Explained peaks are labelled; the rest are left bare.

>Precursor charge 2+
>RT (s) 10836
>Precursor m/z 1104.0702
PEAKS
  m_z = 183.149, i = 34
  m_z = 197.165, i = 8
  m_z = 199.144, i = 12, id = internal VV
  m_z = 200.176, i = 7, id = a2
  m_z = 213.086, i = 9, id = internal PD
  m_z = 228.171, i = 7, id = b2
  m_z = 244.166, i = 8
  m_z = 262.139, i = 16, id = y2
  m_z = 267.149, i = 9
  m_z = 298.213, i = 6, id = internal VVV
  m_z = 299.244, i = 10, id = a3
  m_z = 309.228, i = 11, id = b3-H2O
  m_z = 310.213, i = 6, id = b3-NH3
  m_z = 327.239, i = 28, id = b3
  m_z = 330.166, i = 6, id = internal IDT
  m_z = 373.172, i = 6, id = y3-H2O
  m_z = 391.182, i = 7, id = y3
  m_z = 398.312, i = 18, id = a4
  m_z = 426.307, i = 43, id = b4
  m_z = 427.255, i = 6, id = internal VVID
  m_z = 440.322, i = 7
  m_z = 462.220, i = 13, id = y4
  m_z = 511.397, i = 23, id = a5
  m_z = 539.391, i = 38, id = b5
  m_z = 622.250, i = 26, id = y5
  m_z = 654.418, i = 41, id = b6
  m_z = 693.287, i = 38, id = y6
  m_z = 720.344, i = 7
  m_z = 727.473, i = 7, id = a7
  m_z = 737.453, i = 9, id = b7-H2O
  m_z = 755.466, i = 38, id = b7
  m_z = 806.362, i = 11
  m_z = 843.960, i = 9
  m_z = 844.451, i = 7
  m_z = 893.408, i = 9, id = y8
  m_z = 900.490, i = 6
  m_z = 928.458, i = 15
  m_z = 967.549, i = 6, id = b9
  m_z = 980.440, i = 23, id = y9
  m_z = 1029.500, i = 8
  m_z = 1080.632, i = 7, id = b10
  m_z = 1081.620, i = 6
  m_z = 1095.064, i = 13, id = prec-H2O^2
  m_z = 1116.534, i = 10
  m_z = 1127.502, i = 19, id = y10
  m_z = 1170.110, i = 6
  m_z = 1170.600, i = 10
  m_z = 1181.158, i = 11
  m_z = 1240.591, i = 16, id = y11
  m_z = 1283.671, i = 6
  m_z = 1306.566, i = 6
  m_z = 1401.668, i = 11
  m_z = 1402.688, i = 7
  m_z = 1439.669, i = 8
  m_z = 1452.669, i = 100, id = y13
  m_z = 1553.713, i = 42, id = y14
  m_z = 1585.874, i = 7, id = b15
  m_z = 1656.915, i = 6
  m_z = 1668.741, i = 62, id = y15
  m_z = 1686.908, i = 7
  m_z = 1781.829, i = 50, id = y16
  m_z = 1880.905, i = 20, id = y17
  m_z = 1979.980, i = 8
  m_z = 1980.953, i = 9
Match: KVVVIDTPDLFSSIAC[+57.0215]AEDK
Confidence: high
Modified residues: carbamidomethylation on C16 | Theoretical neutral mass: 2206.1191 Da | Error: +3.0 ppm | Protein match: GTPase IMAP family member 8 (GIMAP8, Q8ND71) | Position in protein: 60-79 | Protein's organism: Homo sapiens | Measured neutral mass: 2206.126 Da | Stretches of unproven order: K1-V2, P8-D9, S13-I14, D19-K20

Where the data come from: In terms of species, the sample is from Homo sapiens. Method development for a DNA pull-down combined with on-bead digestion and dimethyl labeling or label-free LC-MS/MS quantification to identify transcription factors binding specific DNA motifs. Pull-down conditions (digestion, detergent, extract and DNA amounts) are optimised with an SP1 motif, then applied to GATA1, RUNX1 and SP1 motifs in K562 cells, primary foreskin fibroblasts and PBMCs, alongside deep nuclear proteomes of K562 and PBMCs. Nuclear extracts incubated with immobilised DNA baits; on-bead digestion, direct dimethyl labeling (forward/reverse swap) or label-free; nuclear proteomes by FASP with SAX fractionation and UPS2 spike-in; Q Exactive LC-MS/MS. Sample details: material: peripheral blood mononuclear cell nuclear extract; treatment: none (nuclear proteome); extract: nuclear extract, FASP digest; method: label-free, SAX fractionation; fraction: SAX pH 3. Peptides were produced with trypsin as the protease. The technique used to fragment the peptides was HCD.